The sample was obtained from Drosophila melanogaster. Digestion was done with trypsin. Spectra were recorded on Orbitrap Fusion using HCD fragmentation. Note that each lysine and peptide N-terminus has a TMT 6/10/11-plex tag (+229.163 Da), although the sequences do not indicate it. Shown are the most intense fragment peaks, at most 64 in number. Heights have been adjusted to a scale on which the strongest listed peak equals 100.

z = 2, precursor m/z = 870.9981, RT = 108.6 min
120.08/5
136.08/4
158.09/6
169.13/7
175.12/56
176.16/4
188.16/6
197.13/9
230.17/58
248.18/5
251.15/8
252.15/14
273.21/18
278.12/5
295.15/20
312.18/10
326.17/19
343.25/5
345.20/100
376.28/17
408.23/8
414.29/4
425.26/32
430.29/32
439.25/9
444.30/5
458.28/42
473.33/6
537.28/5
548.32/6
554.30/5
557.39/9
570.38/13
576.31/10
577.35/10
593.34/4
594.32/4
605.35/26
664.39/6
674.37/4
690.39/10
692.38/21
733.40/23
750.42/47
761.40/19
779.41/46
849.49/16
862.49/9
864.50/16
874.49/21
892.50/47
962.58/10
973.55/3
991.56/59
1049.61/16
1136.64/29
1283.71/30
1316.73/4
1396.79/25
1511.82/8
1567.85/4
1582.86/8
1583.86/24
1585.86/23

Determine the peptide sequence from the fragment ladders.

The 2+ precursor at m/z 870.9981 corresponds to a neutral mass of 1739.982 Da.

Start at 19.018 (water plus a proton) and follow the y series from the C-terminus:
y1 175.12: +156.10 = R
y2 312.18: +137.06 = H
y3 425.26: +113.08 = L/I
y4 554.30: +129.04 = E
y6 750.42: +196.12 = a gap that could be P + V
y7 849.49: +99.07 = V
y8 962.58: +113.09 = L/I
y9 1049.61: +87.03 = S
y10 1136.64: +87.03 = S
y11 1283.71: +147.07 = F
y12 1396.79: +113.08 = L/I
Gap from the last y ion to MH+: 344.20 = D with the terminal +229.16

The b-ion series, read from the N-terminus, with a start of 1.007 (one proton):
b1 345.20: +344.19 = D with the terminal +229.16
b2 458.28: +113.08 = L/I
b3 605.35: +147.07 = F
b4 692.38: +87.03 = S
b5 779.41: +87.03 = S
b6 892.50: +113.09 = L/I
b7 991.56: +99.06 = V
b? 1316.73: +325.17 = a gap, not read here
The gap from the last b ion to the whole peptide (MH+, less water) is 406.25, which corresponds to a gap, not read here

Combined: DLFSSLV[196.12]ELHR. These steps give only the mass of each gap. Each L may be isoleucine.

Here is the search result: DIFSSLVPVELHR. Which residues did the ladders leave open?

The gap of 196.12 is PV, calculated 196.121.
Calculated mass 1739.977 Da; observed 1739.982 Da.

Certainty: 99%
Fragment assignments: imm F = 120.08; y_1-NH3 = 158.09; int. VP-CO = 169.13; y_1 = 175.12; int. VP = 197.13; whole tag = 230.17; int. LH = 251.15; y_2-NH3 = 295.15; y_2 = 312.18; int. PVE = 326.17; b_1 = 345.20; y_3-NH3 = 408.23; y_3 = 425.26; a_2 = 430.29; int. PVEL = 439.25; b_2 = 458.28; y_4-NH3 = 537.28; y_4 = 554.30; int. PVELH = 576.31; a_3 = 577.35; b_3 = 605.35; a_4 = 664.39; b_4-H2O = 674.37; y_12-NH3++ = 690.39; b_4 = 692.38; y_6-NH3 = 733.40; y_6 = 750.42; b_5-H2O = 761.40; b_5 = 779.41; y_7 = 849.49; precursor-NH3++ = 862.49; a_6 = 864.50; b_6-H2O = 874.49; b_6 = 892.50; y_8 = 962.58; b_7-H2O = 973.55; b_7 = 991.56; y_9 = 1049.61; y_10 = 1136.64; y_11 = 1283.71; b_10 = 1316.73; y_12 = 1396.79